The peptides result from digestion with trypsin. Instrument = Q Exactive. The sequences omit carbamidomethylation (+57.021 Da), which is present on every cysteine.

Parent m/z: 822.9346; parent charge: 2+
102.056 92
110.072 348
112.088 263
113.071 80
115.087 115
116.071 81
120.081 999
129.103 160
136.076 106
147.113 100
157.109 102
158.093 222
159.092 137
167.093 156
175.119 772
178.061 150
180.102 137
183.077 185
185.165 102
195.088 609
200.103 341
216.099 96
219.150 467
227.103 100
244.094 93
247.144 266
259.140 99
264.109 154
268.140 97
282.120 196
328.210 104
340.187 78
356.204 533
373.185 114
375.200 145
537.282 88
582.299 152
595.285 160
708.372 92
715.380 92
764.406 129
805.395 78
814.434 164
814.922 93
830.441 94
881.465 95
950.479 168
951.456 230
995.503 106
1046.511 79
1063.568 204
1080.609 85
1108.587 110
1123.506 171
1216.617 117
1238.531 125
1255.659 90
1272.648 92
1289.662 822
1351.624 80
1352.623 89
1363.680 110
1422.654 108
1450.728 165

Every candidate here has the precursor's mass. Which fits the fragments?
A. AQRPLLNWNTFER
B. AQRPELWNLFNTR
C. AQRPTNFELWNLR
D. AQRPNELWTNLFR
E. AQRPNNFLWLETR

AQRPELWNLFNTR, choice B.

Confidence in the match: very high, 99%
Explained peaks: y1 +R at 175.119, y4 +FNT at 537.282, y6 +NL at 764.406, y7 +W at 950.479, y8 +L at 1063.568, y10 +PE at 1289.662, b2 +AQ at 200.103, b3 +R at 356.204, b5 +PE at 582.299, b7 +LW at 881.465, b8 +N at 995.503, b9 +L at 1108.587, b10 +F at 1255.659, y1-H2O at 157.109, y1-NH3 at 158.093, y2-NH3 at 259.140, y3-NH3 at 373.185, y10-NH3 at 1272.648, b2-NH3 at 183.077, a3 at 328.210, int. NT at 216.099, int. PE at 227.103, int. PEL at 340.187, int. NLF at 375.200, E immonium at 102.056, R-NH3 immonium at 112.088, F immonium at 120.081, W immonium at 159.092